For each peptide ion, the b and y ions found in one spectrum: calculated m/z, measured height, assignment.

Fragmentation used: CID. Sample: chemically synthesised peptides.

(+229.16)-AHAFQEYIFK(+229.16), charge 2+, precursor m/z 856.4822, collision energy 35
301.207	26	b1
376.276	44	y1
392.719	3	b5++
438.266	56	b2
457.240	9	b6++
509.303	61	b3
523.344	86	y2
538.772	9	b7++
636.428	50	y3
637.853	19	y8++
656.372	45	b4
706.382	42	y9++
784.430	46	b5
799.492	93	y4
913.473	64	b6
928.534	51	y5
1056.593	52	y6
1076.536	53	b7
1189.620	67	b8
1203.661	100	y7
1274.698	71	y8
1336.689	37	b9
1411.757	42	y9

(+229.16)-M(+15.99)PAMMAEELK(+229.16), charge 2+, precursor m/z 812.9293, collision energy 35
376.276	39	y1
377.206	55	b1
474.258	2	b2
489.360	43	y2
545.295	4	b3
618.402	38	y3
676.336	11	b4
747.445	19	y4
818.482	10	y5
878.414	7	b6
949.523	18	y6
1007.456	11	b7
1080.563	11	y7
1136.499	19	b8
1151.600	3	y8
1248.653	100	y9
1249.583	85	b9

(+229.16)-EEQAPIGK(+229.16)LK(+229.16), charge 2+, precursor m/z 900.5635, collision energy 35
359.213	5	b1
376.276	12	y1
488.255	8	b2
489.360	7	y2
557.392	8	y6++
592.910	4	y7++
616.314	13	b3
656.387	9	b8++
656.939	5	y8++
687.351	25	b4
712.929	12	b9++
721.461	13	y9++
784.404	9	b5
846.618	100	y3
903.639	2	y4
954.509	2	b7
1016.723	3	y5
1113.776	27	y6
1184.813	13	y7
1311.767	4	b8
1312.872	12	y8
1424.851	8	b9
1441.914	3	y9

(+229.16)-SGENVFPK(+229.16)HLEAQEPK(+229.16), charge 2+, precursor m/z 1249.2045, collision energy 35
376.276	6	y1
473.328	66	y2
503.266	14	b3
602.371	10	y3
617.309	26	b4
659.382	3	b8++
716.378	36	b5
730.430	10	y4
769.459	3	y9++
784.453	5	b10++
801.467	32	y5
817.985	22	y10++
848.975	4	b11++
863.446	54	b6
884.493	7	b12++
891.519	16	y11++
930.509	20	y6
941.054	4	y12++
948.523	10	b13++
960.499	3	b7
998.075	18	y13++
1013.044	40	b14++
1043.593	22	y7
1061.570	10	b15++
1062.596	8	y14++
1091.107	19	y15++
1180.652	42	y8
1317.757	25	b8
1454.816	33	b9
1537.910	3	y9
1567.900	23	b10
1634.963	100	y10
1696.942	39	b11
1767.979	19	b12
1782.031	23	y11
1881.100	4	y12
1896.038	18	b13
1995.143	13	y13

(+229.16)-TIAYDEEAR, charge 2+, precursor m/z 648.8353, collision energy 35
246.156	50	y2
331.218	12	b1
375.199	15	y3
427.188	1	y7++
444.302	15	b2
504.241	78	y4
515.339	17	b3
619.268	9	y5
678.402	12	b4
782.332	8	y6
793.429	100	b5
853.369	16	y7
922.472	25	b6
966.453	17	y8
1051.515	68	b7
1122.552	15	b8

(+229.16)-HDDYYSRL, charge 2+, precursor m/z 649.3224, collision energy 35
367.229	7	b1
375.235	1	y3
380.677	2	b4++
462.208	2	b5++
482.256	40	b2
505.724	2	b6++
538.298	2	y4
583.775	20	b7++
597.283	100	b3
701.362	88	y5
760.346	10	b4
816.389	38	y6
923.410	10	b5
931.416	12	y7
1010.442	4	b6

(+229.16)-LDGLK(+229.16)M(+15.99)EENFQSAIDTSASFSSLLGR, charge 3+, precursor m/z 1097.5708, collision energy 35
458.281	50	b2
493.326	7	b5++
628.387	7	b4
631.365	7	b7++
632.373	7	y6
695.886	14	b8++
752.908	7	b9++
779.441	14	y7
826.442	14	b10++
866.473	36	y8
890.471	50	b11++
933.987	36	b12++
937.510	57	y9
950.974	14	y18++
969.506	57	b13++
985.645	7	b5
1015.495	7	y19++
1024.542	36	y10
1026.048	50	b14++
1083.561	57	b15++
1125.590	100	y11
1134.085	7	b16++
1177.601	21	b17++
1213.120	7	b18++
1240.617	71	y12
1256.636	14	b19++
1353.701	43	y13
1373.686	7	b21++
1417.202	100	b22++
1424.738	29	y14
1474.729	21	y25++
1511.770	43	y15
1530.286	7	b24++
1558.797	14	b25++
1639.829	14	y16
1900.940	7	y18

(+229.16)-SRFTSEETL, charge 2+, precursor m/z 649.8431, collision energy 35
233.150	5	y2
361.213	3	b4++
404.729	5	b5++
469.251	49	b6++
473.303	4	b2
533.772	100	b7++
584.296	77	b8++
620.372	3	b3
721.419	1	b4
808.451	3	b5
937.494	8	b6
982.484	3	y8
1066.537	15	b7
1167.584	3	b8

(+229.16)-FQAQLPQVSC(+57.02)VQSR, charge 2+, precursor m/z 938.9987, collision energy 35
377.239	9	b1
390.210	2	y3
418.208	2	y7++
489.278	2	y4
505.297	17	b2
576.334	13	b3
649.309	4	y5
704.393	60	b4
736.341	14	y6
817.477	61	b5
835.409	6	y7
914.530	2	b6
963.468	3	y8
1042.588	11	b7
1060.520	100	y9
1141.657	10	b8
1173.604	23	y10
1228.689	3	b9
1301.663	11	y11
1372.700	16	y12
1388.719	2	b10
1487.788	2	b11
1500.759	10	y13
1615.846	1	b12
1702.878	3	b13

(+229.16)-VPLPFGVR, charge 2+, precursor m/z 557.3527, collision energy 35
175.119	3	y1
329.239	52	b1
331.209	1	y3
539.375	12	b3
575.330	4	y5
783.497	4	b5
785.467	100	y7
840.518	6	b6
939.586	7	b7